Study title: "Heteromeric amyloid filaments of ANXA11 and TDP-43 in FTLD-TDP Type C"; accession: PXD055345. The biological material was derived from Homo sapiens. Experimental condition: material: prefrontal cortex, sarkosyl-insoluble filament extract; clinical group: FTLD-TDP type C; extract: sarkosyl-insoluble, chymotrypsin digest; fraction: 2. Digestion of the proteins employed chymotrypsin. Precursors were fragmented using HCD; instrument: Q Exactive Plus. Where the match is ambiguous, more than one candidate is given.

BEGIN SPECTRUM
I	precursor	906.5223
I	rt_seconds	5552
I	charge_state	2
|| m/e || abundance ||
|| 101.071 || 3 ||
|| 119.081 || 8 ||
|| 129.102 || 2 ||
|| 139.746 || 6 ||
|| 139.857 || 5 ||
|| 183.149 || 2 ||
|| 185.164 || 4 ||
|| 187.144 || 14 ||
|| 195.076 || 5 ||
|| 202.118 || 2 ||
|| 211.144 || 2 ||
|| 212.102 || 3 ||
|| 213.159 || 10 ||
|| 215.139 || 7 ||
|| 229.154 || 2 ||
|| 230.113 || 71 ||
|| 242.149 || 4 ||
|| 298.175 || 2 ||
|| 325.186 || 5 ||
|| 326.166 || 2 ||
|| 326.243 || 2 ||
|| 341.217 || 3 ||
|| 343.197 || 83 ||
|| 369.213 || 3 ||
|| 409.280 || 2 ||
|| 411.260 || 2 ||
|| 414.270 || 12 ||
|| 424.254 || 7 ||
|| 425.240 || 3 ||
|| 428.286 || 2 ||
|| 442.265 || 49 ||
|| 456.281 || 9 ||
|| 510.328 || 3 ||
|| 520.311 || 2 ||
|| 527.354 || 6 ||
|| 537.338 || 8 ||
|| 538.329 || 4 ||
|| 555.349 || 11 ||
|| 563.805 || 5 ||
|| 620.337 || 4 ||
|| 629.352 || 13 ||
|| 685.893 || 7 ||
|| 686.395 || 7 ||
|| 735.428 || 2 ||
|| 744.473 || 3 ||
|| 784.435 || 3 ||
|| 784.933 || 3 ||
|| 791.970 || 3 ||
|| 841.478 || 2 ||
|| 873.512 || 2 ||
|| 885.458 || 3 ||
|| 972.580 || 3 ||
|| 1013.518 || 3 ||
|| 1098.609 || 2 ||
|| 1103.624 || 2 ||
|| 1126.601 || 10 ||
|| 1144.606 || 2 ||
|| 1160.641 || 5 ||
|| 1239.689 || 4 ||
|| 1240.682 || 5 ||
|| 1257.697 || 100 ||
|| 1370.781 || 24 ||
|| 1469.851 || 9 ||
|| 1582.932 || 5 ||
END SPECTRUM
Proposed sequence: TQLVLPGMVERSKGAIL (prob. 99%)
PTMs: none | Calculated monoisotopic mass: 1811.0339 Da | Error: -2.1 ppm | Backbone bonds with an ion: 10 of 16 | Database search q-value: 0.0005 | Organism: Homo sapiens | Measured neutral mass: 1811.030 Da | Termini: one end was not made by the enzyme | Order taken from the database: T1-Q2, R11-A15
Matched peaks: 744.473 y7, 873.512 y8, 972.580 y9, 1103.624 y10, 1160.641 y11, 1257.697 y12, 629.352 y12 2+, 1370.781 y13, 685.893 y13 2+, 1469.851 y14, 735.428 y14 2+, 1582.932 y15, 791.970 y15 2+, 230.113 b2, 343.197 b3, 442.265 b4, 555.349 b5, 784.435 b15 2+, 1239.689 y12-H2O, 1240.682 y12-NH3, 212.102 b2-H2O, 325.186 b3-H2O, 424.254 b4-H2O, 425.240 b4-NH3, 537.338 b5-H2O, 538.329 b5-NH3, 202.118 a2, 414.270 a4, 527.354 a5, 183.149 int(LP-CO), 185.164 int(LV-CO), 211.144 int(LP), 213.159 int(LV), 242.149 int(QL), 326.243 int(LVL), 341.217 int(QLV), 101.071 immonium Q, 686.395 y13 2+ iso1, 784.933 b15 2+ iso1